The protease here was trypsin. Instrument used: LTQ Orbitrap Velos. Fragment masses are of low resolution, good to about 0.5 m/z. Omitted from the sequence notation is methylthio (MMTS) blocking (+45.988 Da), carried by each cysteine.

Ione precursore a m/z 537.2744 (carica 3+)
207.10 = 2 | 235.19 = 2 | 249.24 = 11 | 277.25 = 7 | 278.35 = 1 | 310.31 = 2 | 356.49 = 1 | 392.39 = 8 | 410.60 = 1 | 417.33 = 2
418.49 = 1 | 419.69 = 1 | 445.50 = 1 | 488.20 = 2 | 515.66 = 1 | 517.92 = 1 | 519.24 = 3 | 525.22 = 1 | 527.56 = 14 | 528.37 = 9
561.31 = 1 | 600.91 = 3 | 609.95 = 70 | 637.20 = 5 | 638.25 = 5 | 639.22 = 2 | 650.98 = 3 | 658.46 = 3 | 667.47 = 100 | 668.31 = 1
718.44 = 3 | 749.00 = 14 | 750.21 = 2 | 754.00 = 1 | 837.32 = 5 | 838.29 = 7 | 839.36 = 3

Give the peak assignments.
249.24 -> a2; 277.25 -> b2; 310.31 -> y2; 392.39 -> b3; 600.91 -> y10-H2O²⁺; 609.95 -> y10²⁺; 650.98 -> b11²⁺; 658.46 -> y11-H2O²⁺; 667.47 -> y11²⁺; 749.00 -> y12²⁺

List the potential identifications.
LYDPSPEIQKEYK 0.99